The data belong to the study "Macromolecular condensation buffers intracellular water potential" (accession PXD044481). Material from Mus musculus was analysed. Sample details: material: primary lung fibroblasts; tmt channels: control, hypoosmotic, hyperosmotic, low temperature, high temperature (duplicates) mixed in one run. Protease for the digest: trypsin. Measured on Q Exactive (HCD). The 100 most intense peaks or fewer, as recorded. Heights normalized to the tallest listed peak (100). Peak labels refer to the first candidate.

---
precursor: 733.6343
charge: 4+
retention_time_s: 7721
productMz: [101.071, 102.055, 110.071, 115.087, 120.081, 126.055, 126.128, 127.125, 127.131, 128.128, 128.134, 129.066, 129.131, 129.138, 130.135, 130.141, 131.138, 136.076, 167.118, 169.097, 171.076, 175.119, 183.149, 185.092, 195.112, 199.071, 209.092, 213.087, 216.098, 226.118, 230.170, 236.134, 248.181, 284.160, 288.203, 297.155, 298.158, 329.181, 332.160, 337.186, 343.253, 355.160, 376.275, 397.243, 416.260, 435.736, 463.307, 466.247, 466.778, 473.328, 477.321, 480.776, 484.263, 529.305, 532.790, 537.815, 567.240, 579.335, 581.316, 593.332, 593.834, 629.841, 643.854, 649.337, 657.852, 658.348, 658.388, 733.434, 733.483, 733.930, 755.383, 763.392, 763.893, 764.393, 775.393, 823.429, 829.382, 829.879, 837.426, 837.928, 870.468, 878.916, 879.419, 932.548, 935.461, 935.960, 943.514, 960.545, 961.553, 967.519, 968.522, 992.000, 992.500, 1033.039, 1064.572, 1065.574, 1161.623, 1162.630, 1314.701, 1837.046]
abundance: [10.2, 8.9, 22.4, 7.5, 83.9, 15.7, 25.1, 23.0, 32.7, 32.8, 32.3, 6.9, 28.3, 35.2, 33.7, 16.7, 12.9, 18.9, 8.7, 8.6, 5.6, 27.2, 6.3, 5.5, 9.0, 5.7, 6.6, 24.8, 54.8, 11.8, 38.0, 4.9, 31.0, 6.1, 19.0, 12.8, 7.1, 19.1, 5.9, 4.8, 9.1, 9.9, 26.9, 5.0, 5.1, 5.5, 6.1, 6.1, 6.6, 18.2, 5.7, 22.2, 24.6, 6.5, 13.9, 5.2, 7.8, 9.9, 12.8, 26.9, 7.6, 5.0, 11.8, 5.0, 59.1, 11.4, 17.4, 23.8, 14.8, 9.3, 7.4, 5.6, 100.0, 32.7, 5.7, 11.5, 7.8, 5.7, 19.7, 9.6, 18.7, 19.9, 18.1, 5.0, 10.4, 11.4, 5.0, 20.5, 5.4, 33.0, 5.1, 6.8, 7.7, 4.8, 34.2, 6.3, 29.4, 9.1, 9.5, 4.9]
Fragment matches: 763.893 b11^2, 120.081 imm(F), 657.852 b9^2, 230.170 tag ion, 129.138 tag reporter, 1064.572 y9, 130.135 tag reporter, 967.519 y8, 128.128 tag reporter, 127.131 tag reporter, 764.393 b11^2 isotope, 128.134 tag reporter, 1161.623 y10, 129.131 tag reporter, 175.119 y1, 593.332 b8^2, 126.128 tag reporter, 213.087 int(PD), 484.263 y8^2, 127.125 tag reporter, 480.776 b6^2, 960.545 b6, 837.426 b12^2, 288.203 y2, 870.468 y7, 658.388 y5, 130.141 tag reporter, 532.790 y9^2, 131.138 tag reporter, 581.316 y10^2, 226.118 int(QP), 658.348 b9^2 isotope, 101.071 imm(Q), 355.160 int(PQE), 837.928 b12^2 isotope, 1314.701 b9, 1162.630 y10 isotope, 195.112 int(PP), 102.055 imm(E), 167.118 int(PP-CO), 567.240 int(PQEPD), 593.834 b8^2 isotope, 755.383 b11-NH3^2, 529.305 b7^2, 1065.574 y9 isotope, 185.092 int(PD-CO), 435.736 y7^2, 961.553 b6 isotope, 968.522 y8 isotope, 416.260 y3, 649.337 b9-NH3^2, 932.548 a6, 943.514 b6-NH3, 629.841 y11^2
Candidates: {"(+229.16)-VREAFQPQEPDFPPPPPDLEQLR": "99%"}
Mods: a TMT 6/10/11-plex tag on the N-terminus | Mass error: -1.7 ppm | Explained intensity: 68% | Protein match: Vinculin (Vcl, Q64727) | Residues: 831-853 | Neutral mass: 2930.508 Da | Stretches of unproven order: V1-Q6, P10-D11, P17-D18, L19-E20